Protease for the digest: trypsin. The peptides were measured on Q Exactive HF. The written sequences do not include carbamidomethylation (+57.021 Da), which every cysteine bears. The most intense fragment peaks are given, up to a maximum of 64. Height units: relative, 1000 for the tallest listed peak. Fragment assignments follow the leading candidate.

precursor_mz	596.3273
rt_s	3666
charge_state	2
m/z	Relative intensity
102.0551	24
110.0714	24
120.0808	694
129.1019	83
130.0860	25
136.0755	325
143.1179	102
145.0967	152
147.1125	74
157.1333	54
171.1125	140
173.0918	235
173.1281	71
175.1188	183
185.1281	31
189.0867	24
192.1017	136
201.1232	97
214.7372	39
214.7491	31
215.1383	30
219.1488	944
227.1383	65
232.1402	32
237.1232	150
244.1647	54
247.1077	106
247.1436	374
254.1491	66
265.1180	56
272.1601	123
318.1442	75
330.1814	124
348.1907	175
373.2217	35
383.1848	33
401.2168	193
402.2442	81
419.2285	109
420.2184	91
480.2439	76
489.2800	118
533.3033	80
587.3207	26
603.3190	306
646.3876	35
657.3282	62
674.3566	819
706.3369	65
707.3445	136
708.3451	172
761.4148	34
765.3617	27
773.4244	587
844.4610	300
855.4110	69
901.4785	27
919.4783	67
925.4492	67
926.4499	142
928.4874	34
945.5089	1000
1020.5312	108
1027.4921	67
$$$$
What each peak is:
  175.12 y1 +R
  232.14 y2 +G
  402.24 y4 +GI
  489.28 y5 +S
  603.32 y6 +N
  674.36 y7 +A
  773.42 y8 +V
  844.46 y9 +A
  945.51 y10 +T
  247.14 b2 +FV
  348.19 b3 +T
  419.23 b4 +A
  657.33 y7-NH3
  928.49 y10-NH3
  330.18 b3-H2O
  401.22 b4-H2O
  219.15 a2
  587.32 p-H2O++
  143.12 int(AV-CO)
  145.10 int(TA-CO)
  171.11 int(AV)
  173.09 int(TA)
  173.13 int(VT-CO)
  201.12 int(VT)
  254.15 int(VTA-H2O)
  272.16 int(VTA)
  120.08 imm F
Possible sequences:
1. FVTAVANSGIGR (99%)
Mods: none
Precursor error: -0.6 ppm
Precursor neutral mass: 1190.640 Da